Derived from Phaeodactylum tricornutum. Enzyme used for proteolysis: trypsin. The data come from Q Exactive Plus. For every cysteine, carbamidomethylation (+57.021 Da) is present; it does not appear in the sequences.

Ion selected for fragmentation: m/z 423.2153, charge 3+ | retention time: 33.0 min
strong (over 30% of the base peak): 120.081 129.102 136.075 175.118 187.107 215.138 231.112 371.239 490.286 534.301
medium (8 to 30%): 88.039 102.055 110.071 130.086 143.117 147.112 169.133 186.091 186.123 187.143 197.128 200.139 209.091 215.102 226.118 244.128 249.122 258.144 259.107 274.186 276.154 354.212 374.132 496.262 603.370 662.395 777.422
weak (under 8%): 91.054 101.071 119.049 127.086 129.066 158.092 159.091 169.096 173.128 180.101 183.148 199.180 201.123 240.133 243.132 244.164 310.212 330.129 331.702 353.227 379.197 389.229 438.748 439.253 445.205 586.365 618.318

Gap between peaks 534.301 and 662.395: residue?
gap=128.094; residue=lysine (K); residue mass=128.095

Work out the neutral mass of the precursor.
1266.624 Da = 3 × (m/z − 1.00728).

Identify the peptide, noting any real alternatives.
1. EFDVDKYPVR	99%

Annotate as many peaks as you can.
88.04 (imm(D)), 102.06 (a1), 120.08 (imm(F)), 136.08 (imm(Y)), 158.09 (y1-NH3), 169.13 (int PV-CO), 175.12 (y1), 186.12 (y3²⁺), 187.11 (int DV-CO), 197.13 (int PV), 215.10 (int DV), 244.13 (int DK), 249.12 (a2), 259.11 (b2-H2O), 274.19 (y2), 330.13 (int DVD), 331.70 (y5²⁺), 353.23 (y3-H2O), 354.21 (y3-NH3), 371.24 (y3), 374.13 (b3-H2O), 438.75 (y7²⁺), 439.25 (y7²⁺+i), 496.26 (y8²⁺), 534.30 (y4), 662.40 (y5), 777.42 (y6)

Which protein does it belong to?
Uncharacterized protein (PHATRDRAFT_48315, B7G6Q2), residues 44 to 53.

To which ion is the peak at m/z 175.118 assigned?
m/z 175.118 is due to y1, that is, the last residue (R), charge 1+.

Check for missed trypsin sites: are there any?
1 found, after K6.

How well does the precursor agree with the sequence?
The error is -0.3 ppm, given a calculated m/z of 423.2154.